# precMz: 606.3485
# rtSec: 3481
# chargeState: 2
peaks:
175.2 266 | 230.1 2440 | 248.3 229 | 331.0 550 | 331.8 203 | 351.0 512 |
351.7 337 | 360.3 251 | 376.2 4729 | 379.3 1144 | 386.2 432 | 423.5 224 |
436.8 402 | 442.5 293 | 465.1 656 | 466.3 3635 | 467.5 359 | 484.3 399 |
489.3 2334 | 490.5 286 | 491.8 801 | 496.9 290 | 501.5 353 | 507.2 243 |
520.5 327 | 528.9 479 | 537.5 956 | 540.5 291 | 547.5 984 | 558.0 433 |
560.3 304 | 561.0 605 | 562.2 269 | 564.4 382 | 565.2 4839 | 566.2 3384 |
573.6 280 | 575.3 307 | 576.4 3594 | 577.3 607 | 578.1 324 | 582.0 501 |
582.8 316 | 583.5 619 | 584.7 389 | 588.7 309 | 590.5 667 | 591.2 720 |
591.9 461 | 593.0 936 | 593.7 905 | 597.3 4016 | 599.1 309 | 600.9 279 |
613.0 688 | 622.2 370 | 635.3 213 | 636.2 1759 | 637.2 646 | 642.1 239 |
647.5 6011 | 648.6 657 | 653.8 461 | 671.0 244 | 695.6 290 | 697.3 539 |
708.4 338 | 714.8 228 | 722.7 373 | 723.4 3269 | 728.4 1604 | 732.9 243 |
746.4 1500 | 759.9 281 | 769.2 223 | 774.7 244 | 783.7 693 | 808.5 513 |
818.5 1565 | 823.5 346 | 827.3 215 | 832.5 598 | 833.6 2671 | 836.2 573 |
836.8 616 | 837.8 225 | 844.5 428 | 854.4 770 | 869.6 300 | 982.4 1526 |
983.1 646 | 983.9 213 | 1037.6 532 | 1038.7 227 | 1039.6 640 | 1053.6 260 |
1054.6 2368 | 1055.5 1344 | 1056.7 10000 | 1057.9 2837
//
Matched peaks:
  376.2 y1
  379.3 b1
  466.3 b2
  467.5 b2 isotope
  489.3 y2
  490.5 y2 isotope
  537.5 a3
  565.2 b3
  576.4 y3
  577.3 y3 isotope
  597.3 p-H2O^2+
  636.2 b4
  637.2 b4 isotope
  647.5 y4
  648.6 y4 isotope
  723.4 b5
  728.4 y5-H2O
  746.4 y5
  818.5 b6-H2O
  833.6 y6
Proposed peptide: [+229.1629]-C[+45.9877]SVASIK[+229.1629], high, 99%
PTMs: a TMT 6/10/11-plex tag on the N-terminus, methylthio (MMTS) blocking on C1 and a TMT 6/10/11-plex tag on K7
Chemical formula: C46[13C]8H96N10[15N]2O14S2
Explained intensity: 46%
Bond coverage: 6 of 6
Protein's organism: Homo sapiens
Precursor neutral mass: 1210.682 Da
Residues the ladder does not order: none

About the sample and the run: Material from Homo sapiens was analysed. Sample conditions: material: decellularised tumour scaffold; clinical group: myxoid liposarcoma. The proteins had been digested by trypsin. Note that the data were acquired on Orbitrap Fusion with CID fragmentation. Fragment tolerance: 0.5 m/z.